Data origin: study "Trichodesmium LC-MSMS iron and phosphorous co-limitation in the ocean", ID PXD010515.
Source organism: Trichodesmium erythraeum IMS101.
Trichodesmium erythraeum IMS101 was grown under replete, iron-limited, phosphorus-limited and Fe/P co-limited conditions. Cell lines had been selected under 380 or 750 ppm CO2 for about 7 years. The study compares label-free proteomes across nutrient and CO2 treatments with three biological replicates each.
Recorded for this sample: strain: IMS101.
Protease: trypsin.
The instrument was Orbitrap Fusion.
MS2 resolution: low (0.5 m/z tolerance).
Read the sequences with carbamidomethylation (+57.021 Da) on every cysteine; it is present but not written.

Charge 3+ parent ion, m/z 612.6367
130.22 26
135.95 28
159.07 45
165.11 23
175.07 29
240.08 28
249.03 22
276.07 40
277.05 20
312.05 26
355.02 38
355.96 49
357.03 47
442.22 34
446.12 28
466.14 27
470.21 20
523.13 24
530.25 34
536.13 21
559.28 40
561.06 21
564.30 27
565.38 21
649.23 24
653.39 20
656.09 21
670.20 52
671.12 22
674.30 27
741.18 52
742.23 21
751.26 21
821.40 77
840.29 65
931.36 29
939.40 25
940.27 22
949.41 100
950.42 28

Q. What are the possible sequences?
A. EQPLTQAEVVAFCSTR (99%)

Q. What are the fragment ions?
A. 175.07 y1, 240.08 b2-H2O, 276.07 y2, 355.02 b3, 470.21 y8^2+, 523.13 y4, 670.20 y5, 671.12 y5 M+1, 741.18 y6, 742.23 y6 M+1, 751.26 b7-NH3, 840.29 y7, 939.40 y8